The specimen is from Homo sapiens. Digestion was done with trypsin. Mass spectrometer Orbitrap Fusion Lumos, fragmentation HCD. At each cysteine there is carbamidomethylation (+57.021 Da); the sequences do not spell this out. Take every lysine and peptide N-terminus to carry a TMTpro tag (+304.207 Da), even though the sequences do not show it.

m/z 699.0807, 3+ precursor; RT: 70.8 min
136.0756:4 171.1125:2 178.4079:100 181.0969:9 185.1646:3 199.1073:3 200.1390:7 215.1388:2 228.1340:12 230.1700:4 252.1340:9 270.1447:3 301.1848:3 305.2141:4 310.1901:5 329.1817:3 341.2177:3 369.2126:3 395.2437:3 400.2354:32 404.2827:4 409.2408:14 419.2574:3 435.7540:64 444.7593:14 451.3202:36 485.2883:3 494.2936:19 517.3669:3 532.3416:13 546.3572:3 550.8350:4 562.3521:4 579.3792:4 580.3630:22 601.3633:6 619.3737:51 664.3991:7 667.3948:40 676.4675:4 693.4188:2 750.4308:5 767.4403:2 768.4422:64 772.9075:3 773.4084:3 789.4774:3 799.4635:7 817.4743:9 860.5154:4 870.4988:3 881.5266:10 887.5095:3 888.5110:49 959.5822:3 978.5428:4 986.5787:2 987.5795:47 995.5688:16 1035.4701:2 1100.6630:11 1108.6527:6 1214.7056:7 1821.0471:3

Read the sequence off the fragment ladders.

The precursor is at m/z 699.0807, its charge is 3+, and its neutral mass is 2094.220 Da.

Reading from the C-terminal end, the y series starts at water plus a proton (19.018):
y1 451.3202: +432.3024 = K(+304.21)
y2 580.3630: +129.0428 = E
y3 667.3948: +87.0318 = S
y4 768.4422: +101.0474 = T
y5 881.5266: +113.0844 = L/I
y6 995.5688: +114.0422 = N
y7 1108.6527: +113.0839 = L/I
From the final y ion to the full peptide (MH+): 986.57 = a gap that this step does not resolve

The b series goes from the N-terminus, and its starting value is a proton (1.007):
b1 419.2574: +418.2501 = N with the terminal +304.21
b2 532.3416: +113.0842 = L/I
b3 619.3737: +87.0321 = S
b5 817.4743: +198.1006 = possibly P + T
b6 888.5110: +71.0367 = A
b7 987.5795: +99.0685 = V
b8 1100.6630: +113.0835 = L/I
b9 1214.7056: +114.0426 = N

Together the steps give NLS[198.1006 Da]AVLNLTSEK, with each open stretch written as its mass. Read L as L or I.

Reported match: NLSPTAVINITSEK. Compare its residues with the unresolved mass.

198.1006 = PT (calculated 198.100)
Whole peptide: calculated 2094.218 Da, measured 2094.220.

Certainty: very strong, 99%
Fragment assignments:
internal AV	171.1125
internal PT-18	181.0969
internal PT	199.1073
internal IN-28	200.1390
internal IT	215.1388
internal IN	228.1340
internal PTA-18	252.1340
internal PTA	270.1447
whole tag	305.2141
internal NIT	329.1817
internal INI	341.2177
internal PTAV	369.2126
b(1)	419.2574
y(1)	451.3202
b(2)	532.3416
y(2)-18	562.3521
y(2)	580.3630
b(3)-18	601.3633
b(3)	619.3737
y(3)	667.3948
y(4)-18	750.4308
y(4)	768.4422
a(5)	789.4774
b(5)-18	799.4635
b(5)	817.4743
a(6)	860.5154
b(6)-18	870.4988
y(5)	881.5266
b(6)	888.5110
a(7)	959.5822
y(6)-17	978.5428
b(7)	987.5795
y(6)	995.5688
b(8)	1100.6630
y(7)	1108.6527
b(9)	1214.7056